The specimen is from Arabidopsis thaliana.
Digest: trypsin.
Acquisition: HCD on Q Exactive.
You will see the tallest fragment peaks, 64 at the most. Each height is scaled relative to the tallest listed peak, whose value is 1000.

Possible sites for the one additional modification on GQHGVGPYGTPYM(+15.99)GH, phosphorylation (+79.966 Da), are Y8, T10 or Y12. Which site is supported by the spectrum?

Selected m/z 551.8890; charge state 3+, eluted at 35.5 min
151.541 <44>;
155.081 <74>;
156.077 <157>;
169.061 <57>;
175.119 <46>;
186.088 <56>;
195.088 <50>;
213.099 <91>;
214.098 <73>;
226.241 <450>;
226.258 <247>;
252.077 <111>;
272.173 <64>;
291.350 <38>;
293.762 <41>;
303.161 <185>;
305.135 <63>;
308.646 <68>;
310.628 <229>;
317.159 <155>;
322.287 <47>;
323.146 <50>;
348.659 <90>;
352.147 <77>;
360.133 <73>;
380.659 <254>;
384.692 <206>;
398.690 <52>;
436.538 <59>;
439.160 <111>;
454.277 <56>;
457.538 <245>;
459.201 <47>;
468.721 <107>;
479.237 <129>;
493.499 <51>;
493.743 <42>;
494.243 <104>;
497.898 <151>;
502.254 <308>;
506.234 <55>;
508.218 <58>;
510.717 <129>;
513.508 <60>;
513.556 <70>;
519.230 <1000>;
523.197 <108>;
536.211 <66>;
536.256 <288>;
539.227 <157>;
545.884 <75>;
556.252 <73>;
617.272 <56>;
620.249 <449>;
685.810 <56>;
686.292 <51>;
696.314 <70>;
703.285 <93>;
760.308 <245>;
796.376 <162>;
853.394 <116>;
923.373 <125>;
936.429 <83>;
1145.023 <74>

Ion(s) b8²⁺ at 398.690, b8 at 796.376 and b9 at 853.394: match for T10, no match for Y8. y5²⁺ at 310.628, y4 at 523.197 and y5 at 620.249: consistent with T10, not with Y12. The modified site is T10, giving GQHGVGPYGT(+79.97)PYM(+15.99)GH.

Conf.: firm, 99%
Peak annotations:
- 156.077: y1
- 213.099: y2
- 360.133: y3
- 523.197: y4
- 620.249: y5
- 310.628: y5²⁺
- 186.088: b2
- 323.146: b3
- 479.237: b5
- 536.256: b6
- 317.159: b7²⁺
- 796.376: b8
- 398.690: b8²⁺
- 853.394: b9
- 195.088: y2-H2O
- 459.201: y4-CH4SO
- 556.252: y5-CH4SO
- 703.285: y6-H3PO4
- 352.147: y6-H3PO4²⁺
- 760.308: y7-H3PO4
- 380.659: y7-H3PO4²⁺
- 923.373: y8-H3PO4
- 510.717: y9-H3PO4²⁺
- 539.227: y10-H3PO4²⁺
- 617.272: y12-H3PO4²⁺
- 169.061: b2-NH3
- 305.135: b3-H2O
- 308.646: b7-NH3²⁺
- 936.429: b10-H3PO4
- 468.721: b10-H3PO4²⁺
- 519.230: p-H3PO4³⁺
- 545.884: p-H2O³⁺
- 155.081: internal GP